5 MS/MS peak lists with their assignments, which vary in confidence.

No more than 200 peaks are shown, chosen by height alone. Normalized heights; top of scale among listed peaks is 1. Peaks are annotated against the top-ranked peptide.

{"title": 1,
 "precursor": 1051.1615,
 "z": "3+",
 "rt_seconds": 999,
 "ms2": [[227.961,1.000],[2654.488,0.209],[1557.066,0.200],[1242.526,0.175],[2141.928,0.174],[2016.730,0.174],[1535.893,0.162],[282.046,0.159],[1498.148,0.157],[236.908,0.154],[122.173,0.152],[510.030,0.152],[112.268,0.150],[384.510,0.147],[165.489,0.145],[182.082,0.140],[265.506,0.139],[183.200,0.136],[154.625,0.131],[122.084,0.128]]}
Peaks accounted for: none
Interpretation: not identified

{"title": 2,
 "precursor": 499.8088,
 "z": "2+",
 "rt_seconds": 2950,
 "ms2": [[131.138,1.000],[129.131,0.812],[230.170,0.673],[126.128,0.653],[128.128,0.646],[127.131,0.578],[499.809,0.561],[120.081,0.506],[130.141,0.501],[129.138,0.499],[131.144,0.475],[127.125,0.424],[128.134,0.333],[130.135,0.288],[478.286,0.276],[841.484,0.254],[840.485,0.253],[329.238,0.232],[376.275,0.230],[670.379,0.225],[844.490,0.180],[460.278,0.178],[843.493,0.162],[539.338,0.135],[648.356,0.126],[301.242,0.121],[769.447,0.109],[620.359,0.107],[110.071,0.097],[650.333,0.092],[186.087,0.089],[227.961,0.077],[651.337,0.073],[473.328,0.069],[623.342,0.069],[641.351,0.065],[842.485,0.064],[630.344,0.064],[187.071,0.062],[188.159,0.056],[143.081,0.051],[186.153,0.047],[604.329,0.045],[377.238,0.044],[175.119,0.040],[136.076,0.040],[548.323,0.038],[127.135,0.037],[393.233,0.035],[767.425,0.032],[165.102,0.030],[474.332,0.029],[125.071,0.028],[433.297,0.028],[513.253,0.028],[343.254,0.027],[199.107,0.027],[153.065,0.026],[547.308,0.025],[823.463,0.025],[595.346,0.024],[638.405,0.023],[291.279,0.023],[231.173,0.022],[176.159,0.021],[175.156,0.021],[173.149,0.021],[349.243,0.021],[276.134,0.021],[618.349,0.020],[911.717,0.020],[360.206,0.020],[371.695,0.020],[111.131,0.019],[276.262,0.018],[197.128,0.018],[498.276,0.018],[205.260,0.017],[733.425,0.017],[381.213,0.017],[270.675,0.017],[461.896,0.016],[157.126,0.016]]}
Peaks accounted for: none
Interpretation: not identified

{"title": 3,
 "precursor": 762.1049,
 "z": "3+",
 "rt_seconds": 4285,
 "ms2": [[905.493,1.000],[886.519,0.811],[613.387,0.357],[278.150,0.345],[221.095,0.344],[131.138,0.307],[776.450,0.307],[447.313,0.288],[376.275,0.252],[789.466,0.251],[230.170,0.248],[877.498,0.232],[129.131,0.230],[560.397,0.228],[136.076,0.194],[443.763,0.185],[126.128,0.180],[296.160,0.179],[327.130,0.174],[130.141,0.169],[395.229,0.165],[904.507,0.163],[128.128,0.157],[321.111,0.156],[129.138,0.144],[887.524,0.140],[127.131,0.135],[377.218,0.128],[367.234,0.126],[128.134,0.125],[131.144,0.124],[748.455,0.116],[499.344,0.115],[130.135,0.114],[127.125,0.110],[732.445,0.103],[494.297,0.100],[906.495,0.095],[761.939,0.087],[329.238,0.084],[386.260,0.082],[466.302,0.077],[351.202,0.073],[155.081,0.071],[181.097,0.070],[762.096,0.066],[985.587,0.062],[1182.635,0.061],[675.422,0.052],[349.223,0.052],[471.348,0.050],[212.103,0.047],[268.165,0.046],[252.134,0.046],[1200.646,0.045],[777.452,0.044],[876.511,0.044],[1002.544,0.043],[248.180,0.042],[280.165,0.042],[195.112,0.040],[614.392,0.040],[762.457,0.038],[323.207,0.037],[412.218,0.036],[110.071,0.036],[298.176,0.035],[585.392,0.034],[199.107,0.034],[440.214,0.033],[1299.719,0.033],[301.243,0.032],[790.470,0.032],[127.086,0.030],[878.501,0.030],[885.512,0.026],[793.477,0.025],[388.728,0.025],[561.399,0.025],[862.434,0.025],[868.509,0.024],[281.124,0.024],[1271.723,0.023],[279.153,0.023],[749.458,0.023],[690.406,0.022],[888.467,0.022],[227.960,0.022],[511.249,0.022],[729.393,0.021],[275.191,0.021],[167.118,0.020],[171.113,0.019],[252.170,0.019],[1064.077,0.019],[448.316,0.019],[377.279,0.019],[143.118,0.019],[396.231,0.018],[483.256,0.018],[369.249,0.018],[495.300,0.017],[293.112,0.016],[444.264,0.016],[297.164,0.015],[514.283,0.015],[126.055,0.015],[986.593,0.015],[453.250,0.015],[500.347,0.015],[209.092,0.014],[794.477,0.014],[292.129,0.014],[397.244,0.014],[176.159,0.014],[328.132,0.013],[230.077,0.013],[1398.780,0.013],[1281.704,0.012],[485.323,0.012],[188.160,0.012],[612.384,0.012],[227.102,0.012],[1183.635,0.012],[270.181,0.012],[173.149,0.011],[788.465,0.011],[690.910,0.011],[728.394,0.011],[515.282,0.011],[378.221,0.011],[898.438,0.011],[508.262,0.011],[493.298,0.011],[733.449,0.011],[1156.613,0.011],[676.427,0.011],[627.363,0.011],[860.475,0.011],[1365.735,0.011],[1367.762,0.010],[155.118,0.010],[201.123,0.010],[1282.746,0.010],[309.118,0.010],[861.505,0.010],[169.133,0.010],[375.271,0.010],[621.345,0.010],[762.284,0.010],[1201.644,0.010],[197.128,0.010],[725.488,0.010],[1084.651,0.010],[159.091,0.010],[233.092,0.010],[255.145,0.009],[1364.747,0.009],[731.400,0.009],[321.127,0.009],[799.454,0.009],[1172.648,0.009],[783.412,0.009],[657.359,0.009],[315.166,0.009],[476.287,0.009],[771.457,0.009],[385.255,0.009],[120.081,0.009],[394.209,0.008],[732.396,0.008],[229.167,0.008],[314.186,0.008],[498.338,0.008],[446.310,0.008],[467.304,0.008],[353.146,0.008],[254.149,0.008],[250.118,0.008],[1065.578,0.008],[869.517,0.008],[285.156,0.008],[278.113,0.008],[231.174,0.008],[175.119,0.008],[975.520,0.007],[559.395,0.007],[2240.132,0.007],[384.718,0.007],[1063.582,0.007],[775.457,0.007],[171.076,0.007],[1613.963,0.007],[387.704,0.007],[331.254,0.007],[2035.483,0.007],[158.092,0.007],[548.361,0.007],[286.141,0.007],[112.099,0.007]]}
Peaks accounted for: 376.275 (y1); 690.406 (y8++); 776.450 (b5); 905.493 (b6); 1002.544 (b7); 888.467 (b6-NH3); 748.455 (a5); 877.498 (a6); 120.081 (Imm-F); 230.170 (whole tag); 126.128 (reporter ion); 127.125 (reporter ion); 127.131 (reporter ion); 128.128 (reporter ion); 128.134 (reporter ion); 129.131 (reporter ion); 129.138 (reporter ion); 130.135 (reporter ion); 130.141 (reporter ion); 131.138 (reporter ion); 131.144 (reporter ion); 231.174 (whole tag 13C); 377.279 (y1 13C); 690.910 (y8++ 13C); 749.458 (a5 13C); 777.452 (b5 13C); 878.501 (a6 13C); 906.495 (b6 13C)
Interpretation: [TMT6plex]-FATINEPFK[TMT6plex]MDVGK[TMT6plex], probability 55%

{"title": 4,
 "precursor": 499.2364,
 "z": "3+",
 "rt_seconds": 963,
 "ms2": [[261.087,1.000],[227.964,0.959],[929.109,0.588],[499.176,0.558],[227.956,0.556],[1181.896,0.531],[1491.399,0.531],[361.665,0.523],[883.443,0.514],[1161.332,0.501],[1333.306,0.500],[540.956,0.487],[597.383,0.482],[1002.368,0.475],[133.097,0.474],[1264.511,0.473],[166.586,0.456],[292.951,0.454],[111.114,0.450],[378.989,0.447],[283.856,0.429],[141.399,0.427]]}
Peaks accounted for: none
Interpretation: unidentified

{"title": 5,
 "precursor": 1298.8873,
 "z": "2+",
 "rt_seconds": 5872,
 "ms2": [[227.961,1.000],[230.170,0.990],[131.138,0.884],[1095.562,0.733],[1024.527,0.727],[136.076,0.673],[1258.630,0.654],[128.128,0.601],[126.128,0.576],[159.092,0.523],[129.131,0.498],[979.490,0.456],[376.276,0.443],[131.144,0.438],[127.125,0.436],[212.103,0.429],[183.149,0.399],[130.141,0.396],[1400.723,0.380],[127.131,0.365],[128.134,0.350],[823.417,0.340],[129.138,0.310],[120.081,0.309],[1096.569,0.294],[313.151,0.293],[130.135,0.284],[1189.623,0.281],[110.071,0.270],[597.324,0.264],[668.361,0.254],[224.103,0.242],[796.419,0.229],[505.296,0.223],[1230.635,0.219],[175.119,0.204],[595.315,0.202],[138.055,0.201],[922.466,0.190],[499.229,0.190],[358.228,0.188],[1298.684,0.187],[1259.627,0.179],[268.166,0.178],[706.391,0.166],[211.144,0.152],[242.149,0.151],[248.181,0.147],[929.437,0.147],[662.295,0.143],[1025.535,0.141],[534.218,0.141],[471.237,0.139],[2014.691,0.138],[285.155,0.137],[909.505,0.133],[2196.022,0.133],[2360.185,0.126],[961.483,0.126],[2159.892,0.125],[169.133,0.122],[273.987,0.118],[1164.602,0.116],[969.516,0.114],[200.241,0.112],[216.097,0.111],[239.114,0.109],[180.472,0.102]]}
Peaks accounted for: none
Interpretation: none found

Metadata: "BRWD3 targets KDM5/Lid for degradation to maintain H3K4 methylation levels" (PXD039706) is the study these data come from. Sample species: Drosophila melanogaster. Sample conditions: material: embryos; time: 18-24 h after egg laying; extract: anti-HA immunoprecipitation; mixed conditions: BRWD3-HA IP and Oregon-R control IP, 3 replicates each. The enzyme used for digestion was trypsin. The mass spectrometer used was Orbitrap Fusion, with HCD as the fragmentation method.